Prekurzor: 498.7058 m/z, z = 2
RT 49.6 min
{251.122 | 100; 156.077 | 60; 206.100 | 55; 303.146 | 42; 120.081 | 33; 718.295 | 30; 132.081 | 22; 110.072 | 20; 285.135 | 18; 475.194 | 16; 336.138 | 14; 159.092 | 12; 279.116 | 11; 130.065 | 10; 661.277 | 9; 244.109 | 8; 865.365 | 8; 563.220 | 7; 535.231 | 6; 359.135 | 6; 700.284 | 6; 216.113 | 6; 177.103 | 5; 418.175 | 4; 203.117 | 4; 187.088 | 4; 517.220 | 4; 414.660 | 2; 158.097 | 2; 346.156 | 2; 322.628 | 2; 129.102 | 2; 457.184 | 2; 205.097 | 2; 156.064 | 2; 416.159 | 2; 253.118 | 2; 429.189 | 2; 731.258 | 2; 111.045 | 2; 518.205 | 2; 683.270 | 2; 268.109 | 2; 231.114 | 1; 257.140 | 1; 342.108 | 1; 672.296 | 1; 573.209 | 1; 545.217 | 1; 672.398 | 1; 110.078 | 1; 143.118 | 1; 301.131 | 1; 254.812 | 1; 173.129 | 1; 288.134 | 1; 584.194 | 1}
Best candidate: MFGWGDFH [near certain, 99%]
Intensity explained: 73%
Neutral mass: 995.397 Da
Peak annotations:
  110.072 imm. H
  120.081 imm. F
  156.077 y1
  159.092 imm. W
  177.103 internal FG-CO
  205.097 internal FG
  216.113 internal GW-CO
  244.109 internal GW
  251.122 a2
  279.116 b2
  285.135 y2-H2O
  301.131 internal GWG
  303.146 y2
  336.138 b3
  359.135 internal WGD
  416.159 internal GWGD
  418.175 y3
  457.184 y4-H2O
  475.194 y4
  661.277 y5
  700.284 y6-H2O
  718.295 y6
  865.365 y7

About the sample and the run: The specimen is from Homo sapiens. Fragmentation | HCD.